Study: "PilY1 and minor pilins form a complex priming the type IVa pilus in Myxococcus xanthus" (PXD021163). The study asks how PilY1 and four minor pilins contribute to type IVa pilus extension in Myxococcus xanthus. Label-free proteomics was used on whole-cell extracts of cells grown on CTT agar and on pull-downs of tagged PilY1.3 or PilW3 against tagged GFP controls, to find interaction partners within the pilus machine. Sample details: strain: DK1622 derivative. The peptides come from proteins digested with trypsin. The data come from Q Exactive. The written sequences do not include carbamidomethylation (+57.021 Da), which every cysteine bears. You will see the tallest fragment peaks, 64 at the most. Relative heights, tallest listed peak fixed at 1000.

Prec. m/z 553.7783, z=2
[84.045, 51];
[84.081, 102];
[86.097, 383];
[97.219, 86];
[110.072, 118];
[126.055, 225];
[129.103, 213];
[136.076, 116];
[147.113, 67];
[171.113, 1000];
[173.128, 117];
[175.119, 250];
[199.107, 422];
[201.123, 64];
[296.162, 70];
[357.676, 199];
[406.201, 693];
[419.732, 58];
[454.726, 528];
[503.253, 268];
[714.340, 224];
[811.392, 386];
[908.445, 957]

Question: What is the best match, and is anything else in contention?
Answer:
- TPPPPESPER [firm]

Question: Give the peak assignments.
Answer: 171.113 -> a2; 908.445 -> y8; 406.201 -> y7++; 454.726 -> y8++; 199.107 -> b2; 811.392 -> y7; 503.253 -> y9++; 175.119 -> y1; 714.340 -> y6; 357.676 -> y6++; 296.162 -> b3; 84.045 -> imm E-H2O